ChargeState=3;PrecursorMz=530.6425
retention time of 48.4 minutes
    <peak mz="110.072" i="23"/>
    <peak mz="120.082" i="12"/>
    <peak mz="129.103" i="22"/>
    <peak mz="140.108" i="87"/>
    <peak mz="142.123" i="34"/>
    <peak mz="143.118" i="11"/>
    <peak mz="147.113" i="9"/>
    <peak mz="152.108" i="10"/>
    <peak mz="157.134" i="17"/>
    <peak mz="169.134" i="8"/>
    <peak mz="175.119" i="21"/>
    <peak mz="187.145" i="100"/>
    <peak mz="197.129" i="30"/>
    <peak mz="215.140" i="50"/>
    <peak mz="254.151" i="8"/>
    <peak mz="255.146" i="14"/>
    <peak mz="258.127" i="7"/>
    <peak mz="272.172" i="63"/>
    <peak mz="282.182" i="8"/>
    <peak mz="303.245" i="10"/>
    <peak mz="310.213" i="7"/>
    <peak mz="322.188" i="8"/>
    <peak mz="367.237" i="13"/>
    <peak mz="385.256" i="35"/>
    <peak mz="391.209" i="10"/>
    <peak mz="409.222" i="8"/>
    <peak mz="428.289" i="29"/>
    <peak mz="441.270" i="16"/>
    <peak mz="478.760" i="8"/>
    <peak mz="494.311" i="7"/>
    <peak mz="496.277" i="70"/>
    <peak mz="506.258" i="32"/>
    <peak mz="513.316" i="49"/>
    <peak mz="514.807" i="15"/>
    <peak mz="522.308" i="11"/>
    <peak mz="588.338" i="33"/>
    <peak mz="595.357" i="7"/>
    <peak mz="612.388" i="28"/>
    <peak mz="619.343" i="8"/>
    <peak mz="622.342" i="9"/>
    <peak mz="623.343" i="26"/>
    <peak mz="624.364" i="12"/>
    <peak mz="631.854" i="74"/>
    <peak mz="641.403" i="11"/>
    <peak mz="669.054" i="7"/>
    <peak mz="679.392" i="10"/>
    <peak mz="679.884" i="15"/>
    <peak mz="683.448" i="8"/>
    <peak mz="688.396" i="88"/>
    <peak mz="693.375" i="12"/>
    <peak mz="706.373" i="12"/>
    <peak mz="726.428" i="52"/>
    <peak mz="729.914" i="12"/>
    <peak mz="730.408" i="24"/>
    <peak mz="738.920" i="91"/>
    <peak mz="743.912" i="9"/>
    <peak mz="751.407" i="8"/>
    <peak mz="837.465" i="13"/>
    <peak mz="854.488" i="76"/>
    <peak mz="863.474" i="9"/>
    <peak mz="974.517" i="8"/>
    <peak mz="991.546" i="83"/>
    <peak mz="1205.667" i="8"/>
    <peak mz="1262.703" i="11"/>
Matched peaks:
  175.119 y1
  272.172 y2
  385.256 y3
  513.316 y4
  612.388 y5
  726.428 y6
  854.488 y7
  991.546 y8
  496.277 y8^2
  588.338 y9^2
  1262.703 y10
  631.854 y10^2
  688.396 y11^2
  738.920 y12^2
  215.140 b2
  1205.667 b10
  255.146 y2-17
  595.357 y5-17
  837.465 y7-17
  974.517 y8-17
  623.343 y10-17^2
  679.392 y11-18^2
  679.884 y11-17^2
  729.914 y12-18^2
  730.408 y12-17^2
  197.129 b2-18
  310.213 b3-18
  187.145 a2
  322.188 internal K[Propionyl]H
  391.209 internal SK[Propionyl]H-18
  409.222 internal SK[Propionyl]H
  522.308 internal LSK[Propionyl]H
  110.072 immonium H
Match: ITLSK[Propionyl]HQNVQLPR, probability 0.90
Mods: propionylation on K5; Molecular formula: C70H120N22O20; Theoretical neutral mass: 1588.9049 Da; Error: +0.5 ppm; Intensity explained: 71%; Bonds covered: 12 of 12; Organism: Homo sapiens; Order not shown by the fragments: none

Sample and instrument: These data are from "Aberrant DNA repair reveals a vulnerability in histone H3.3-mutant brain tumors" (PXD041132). Material from Homo sapiens was analysed. Conditions of this sample: strain: U2OS; material: cells (histone gel bands from total extract). The proteins had been digested by trypsin. Instrument: Q Exactive HF, HCD.